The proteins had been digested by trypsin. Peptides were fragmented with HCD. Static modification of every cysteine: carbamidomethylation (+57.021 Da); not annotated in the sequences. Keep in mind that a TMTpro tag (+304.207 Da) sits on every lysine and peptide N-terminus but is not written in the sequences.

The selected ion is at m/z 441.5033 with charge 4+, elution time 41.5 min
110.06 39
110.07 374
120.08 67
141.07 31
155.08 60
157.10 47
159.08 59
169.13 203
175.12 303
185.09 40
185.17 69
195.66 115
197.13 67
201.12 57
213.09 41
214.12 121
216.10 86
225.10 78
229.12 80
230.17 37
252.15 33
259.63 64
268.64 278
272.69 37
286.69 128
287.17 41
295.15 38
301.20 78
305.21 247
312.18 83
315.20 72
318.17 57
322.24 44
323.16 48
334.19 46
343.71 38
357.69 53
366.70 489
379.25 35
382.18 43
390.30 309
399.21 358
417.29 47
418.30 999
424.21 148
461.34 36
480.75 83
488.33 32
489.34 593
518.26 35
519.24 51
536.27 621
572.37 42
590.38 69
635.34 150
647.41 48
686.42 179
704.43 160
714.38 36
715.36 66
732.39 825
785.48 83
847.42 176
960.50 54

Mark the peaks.
imm H 110.07, int TG-H2O 141.07, int GV 157.10, int TG 159.08, int PV-CO 169.13, y1 175.12, int DP-CO 185.09, int PV 197.13, int ID-CO 201.12, int DP 213.09, int GGV 214.12, int TGG 216.10, int HS 225.10, int ID 229.12, y4-H2O++ 259.63, y4++ 268.64, y2-NH3 295.15, cleaved tag 305.21, y2 312.18, y5++ 318.17, int PVH 334.19, y6-H2O++ 357.69, y6++ 366.70, y3-NH3 382.18, a1 390.30, y3 399.21, b1 418.30, y7++ 424.21, a2 461.34, y8++ 480.75, b2 489.34, y4-H2O 518.26, y4-NH3 519.24, y4 536.27, b3-H2O 572.37, b3 590.38, y5 635.34, b4 647.41, b5-H2O 686.42, b5 704.43, y6-H2O 714.38, y6-NH3 715.36, y6 732.39, b6-H2O 785.48, y7 847.42, y8 960.50

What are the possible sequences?
  IATGGVIDPVHSHR: 0.99

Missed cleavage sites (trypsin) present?
Zero missed sites.

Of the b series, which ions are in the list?
b1, b2, b3, b4 and b5.